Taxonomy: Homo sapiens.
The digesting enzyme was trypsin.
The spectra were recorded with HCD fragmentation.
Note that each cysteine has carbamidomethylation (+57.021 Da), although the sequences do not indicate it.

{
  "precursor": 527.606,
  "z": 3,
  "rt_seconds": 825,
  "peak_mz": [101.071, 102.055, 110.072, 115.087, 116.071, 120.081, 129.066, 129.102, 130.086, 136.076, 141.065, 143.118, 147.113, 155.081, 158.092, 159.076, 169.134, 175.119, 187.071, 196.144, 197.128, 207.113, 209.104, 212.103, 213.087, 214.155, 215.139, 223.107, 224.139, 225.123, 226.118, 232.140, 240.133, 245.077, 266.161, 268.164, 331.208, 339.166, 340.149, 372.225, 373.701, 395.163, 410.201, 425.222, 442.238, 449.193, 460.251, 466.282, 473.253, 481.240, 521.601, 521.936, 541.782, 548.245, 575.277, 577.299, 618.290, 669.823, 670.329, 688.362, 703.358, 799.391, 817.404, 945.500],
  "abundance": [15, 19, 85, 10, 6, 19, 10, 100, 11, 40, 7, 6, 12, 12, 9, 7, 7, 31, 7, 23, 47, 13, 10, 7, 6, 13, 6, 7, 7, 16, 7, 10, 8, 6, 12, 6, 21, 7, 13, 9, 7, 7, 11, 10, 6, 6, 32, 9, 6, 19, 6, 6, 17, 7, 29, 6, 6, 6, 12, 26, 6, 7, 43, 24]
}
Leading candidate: QLDAAHKELDEVGR
Match probability: 99%
Also possible: -
Mods: none; Theoretical neutral mass: 1579.7954 Da; Share of listed intensity explained: 55%; From protein: Centrosomal protein of 135 kDa (CEP135, Q66GS9); Protein positions: 798-811; Precursor neutral mass: 1579.796 Da
What each peak is: imm. H (110.072); y(7) (817.404); y(4) (460.251); y(1) (175.119); y(5) (575.277); y(6) (688.362); y(8) (945.500); y(3) (331.208); b(5)-H2O (481.240); imm. E (102.055); y(9)^2 (541.782); b(2)-NH3 (225.123); a(1) (101.071); b(3)-NH3 (340.149); a(2) (214.155); y(12)^2 (670.329); int. HK (266.161); b(4)-H2O (410.201); int. AH (209.104); y(2) (232.140); y(1)-NH3 (158.092); b(7)-H2O^2 (373.701); y(7)-H2O (799.391); b(2)-H2O (224.139); int. DA (187.071); b(3)-H2O (339.166); int. DA-CO (159.076); y(8)^2 (473.253); precursor-H2O^3+i (521.936); y(4)-H2O (442.238); precursor-H2O^3 (521.601); int. DE (245.077); y(10)^2 (577.299)